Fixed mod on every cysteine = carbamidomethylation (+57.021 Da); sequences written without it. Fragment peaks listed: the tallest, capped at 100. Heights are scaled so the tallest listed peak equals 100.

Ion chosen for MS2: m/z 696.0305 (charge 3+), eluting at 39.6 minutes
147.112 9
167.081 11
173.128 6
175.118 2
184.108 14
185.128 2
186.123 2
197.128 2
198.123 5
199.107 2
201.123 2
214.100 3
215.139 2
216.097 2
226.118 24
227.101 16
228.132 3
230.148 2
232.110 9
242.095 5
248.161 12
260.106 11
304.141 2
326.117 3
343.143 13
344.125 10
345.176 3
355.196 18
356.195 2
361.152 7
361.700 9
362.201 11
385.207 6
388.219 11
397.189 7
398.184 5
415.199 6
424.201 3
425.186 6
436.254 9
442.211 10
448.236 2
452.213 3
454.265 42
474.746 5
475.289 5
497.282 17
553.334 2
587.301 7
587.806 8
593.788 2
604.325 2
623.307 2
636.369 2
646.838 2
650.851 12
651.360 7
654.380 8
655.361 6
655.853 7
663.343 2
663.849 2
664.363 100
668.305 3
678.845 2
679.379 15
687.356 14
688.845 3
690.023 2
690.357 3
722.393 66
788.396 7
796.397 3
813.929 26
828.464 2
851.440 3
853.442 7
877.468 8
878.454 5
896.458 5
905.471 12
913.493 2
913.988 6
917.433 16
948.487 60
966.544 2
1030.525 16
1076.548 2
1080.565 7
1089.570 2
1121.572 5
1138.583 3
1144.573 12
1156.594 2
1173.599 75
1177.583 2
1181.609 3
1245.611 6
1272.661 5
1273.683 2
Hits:
- QMTVPEKVPQPEPQPQPR - firm, 99%
Modified residues: none
Chemical formula: C91H148N26O28S
Monoisotopic mass: 2085.0677 Da
Mass error: +0.9 ppm
Bonds covered: 11 of 17
Neutral mass: 2085.070 Da
Annotated peaks: 175.118: y1; 497.282: y4; 722.393: y6; 361.700: y6^2; 851.440: y7; 948.487: y8; 474.746: y8^2; 1076.548: y9; 1173.599: y10; 587.301: y10^2; 1272.661: y11; 813.929: y14^2; 913.988: y16^2; 260.106: b2; 361.152: b3; 1138.583: b10; 905.471: y16-NH3^2; 242.095: b2-H2O; 343.143: b3-H2O; 344.125: b3-NH3; 442.211: b4-H2O; 668.305: b6-H2O; 796.397: b7-H2O; 896.458: b8-NH3; 448.236: b8-H2O^2; 1121.572: b10-NH3; 232.110: a2; 690.023: parent-H2O^3; 690.357: parent-NH3^3; 173.128: internal-TV-CO; 197.128: internal-VP; 198.123: internal-PQ-CO; 199.107: internal-PE-CO; 201.123: internal-TV; 226.118: internal-PQ; 227.101: internal-PE; 355.196: internal-PEK; 452.213: internal-PQPE; 454.265: internal-VPEK; 679.379: internal-PEKVPQ; 587.806: y10^2 isotope
Likely interfering peptide: M(ox)RIELEELNTK, 2+, precursor 696.36. Ions: 147.112: y1; 248.161: y2; 304.141: b2; 362.201: y3; 475.289: y4; 604.325: y5; 788.396: b6; 917.433: b7; 1030.525: b8; 1245.611: b10

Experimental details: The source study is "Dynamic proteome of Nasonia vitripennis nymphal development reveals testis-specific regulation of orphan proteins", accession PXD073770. Taxon: Nasonia vitripennis. Proteolysis was carried out with trypsin. Spectrometer: Q Exactive HF.